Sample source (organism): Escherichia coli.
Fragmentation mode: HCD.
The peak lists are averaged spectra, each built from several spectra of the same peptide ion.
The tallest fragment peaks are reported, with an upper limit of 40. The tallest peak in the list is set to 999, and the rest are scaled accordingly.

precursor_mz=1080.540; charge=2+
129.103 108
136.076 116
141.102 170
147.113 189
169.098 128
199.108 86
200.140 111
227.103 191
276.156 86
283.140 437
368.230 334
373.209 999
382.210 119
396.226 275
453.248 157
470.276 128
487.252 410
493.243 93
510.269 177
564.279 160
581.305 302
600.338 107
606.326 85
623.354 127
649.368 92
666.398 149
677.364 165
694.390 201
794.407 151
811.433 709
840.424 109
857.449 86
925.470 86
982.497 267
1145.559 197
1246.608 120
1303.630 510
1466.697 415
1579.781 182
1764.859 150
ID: APNLGQLYGTYGNPNLNPEK (prob. 99%)
Bonds covered: 17 of 19
Order taken from the database: A1-P2, P14-N15
Peak identities:
129.103 108 y1-18
136.076 116 imm Y
141.102 170 a2
147.113 189 y1
169.098 128 b2
199.108 86 int(PE-28)
200.140 111 n/a
227.103 191 int(PE)
276.156 86 y2
283.140 437 b3
368.230 334 a4
373.209 999 y3
382.210 119 int(PNLG)
396.226 275 b4
453.248 157 b5
470.276 128 n/a
487.252 410 y4
493.243 93 n/a
510.269 177 int(PNLGQ)
564.279 160 b6-17
581.305 302 b6
600.338 107 y5
606.326 85 n/a
623.354 127 int(PNLGQL)
649.368 92 n/a
666.398 149 a7
677.364 165 b7-17
694.390 201 b7
794.407 151 y7-17
811.433 709 y7
840.424 109 b8-17
857.449 86 b8
925.470 86 y8
982.497 267 y9
1145.559 197 y10
1246.608 120 y11
1303.630 510 y12
1466.697 415 y13
1579.781 182 y14
1764.859 150 y16